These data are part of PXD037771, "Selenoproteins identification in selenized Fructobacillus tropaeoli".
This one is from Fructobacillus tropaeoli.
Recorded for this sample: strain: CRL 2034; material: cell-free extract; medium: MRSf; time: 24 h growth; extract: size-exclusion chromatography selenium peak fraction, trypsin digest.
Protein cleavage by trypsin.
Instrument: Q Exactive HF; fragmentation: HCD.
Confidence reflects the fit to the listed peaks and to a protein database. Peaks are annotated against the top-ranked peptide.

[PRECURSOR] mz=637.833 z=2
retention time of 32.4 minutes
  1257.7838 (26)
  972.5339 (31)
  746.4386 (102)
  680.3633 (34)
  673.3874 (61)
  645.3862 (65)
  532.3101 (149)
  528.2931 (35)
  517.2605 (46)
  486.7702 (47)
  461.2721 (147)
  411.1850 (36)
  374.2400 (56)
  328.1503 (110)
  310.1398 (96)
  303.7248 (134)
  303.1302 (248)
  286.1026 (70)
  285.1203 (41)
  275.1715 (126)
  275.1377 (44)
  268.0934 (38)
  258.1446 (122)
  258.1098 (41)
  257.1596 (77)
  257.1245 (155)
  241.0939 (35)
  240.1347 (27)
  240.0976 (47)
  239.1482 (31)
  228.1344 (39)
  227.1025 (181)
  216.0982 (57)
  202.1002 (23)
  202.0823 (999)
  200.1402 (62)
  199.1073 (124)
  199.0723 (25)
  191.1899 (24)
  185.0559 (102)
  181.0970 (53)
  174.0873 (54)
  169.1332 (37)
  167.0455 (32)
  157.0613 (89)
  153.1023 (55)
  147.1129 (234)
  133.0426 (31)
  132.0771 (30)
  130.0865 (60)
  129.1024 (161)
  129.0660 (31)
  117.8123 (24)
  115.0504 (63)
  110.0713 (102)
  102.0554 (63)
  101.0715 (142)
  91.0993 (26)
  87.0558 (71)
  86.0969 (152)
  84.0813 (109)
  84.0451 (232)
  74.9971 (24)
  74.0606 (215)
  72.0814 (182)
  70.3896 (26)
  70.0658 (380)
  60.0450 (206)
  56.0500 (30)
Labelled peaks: y1 +K 147.1129; y2 +Q 275.1715; y3 +V 374.2400; y4 +S 461.2721; y5 +A 532.3101; y7 +TL 746.4386; y9 +PE 972.5339; y9^2 486.7702; b2 +SN 202.0823; b3 +T 303.1302; y1-H2O 129.1024; y1-NH3 130.0865; y2-H2O 257.1596; y2-NH3 258.1446; y10-H2O^2 528.2931; b2-NH3 185.0559; b3-H2O 285.1203; b3-NH3 286.1026; a1 60.0450; a2 174.0873; a3 275.1377; internal-TP-H2O 181.0970; internal-TP 199.1073; internal-VQ-CO 200.1402; internal-NT 216.0982; internal-PE 227.1025; internal-VQ 228.1344; internal-TPE-H2O 310.1398; internal-TPE 328.1503; immonium P 70.0658; immonium V 72.0814; immonium T 74.0606; immonium E-H2O 84.0451; immonium K-NH3 84.0813; immonium L/I 86.0969; immonium N 87.0558; immonium Q 101.0715; immonium E 102.0554
Rank 1: SNTPETLASVQK - secure
Modified residues: none | Theoretical neutral mass: 1273.6514 Da | Explained intensity: 79% | Protein's organism: Fructobacillus tropaeoli | Order taken from the database: S1-N2, P4-E5, T6-L7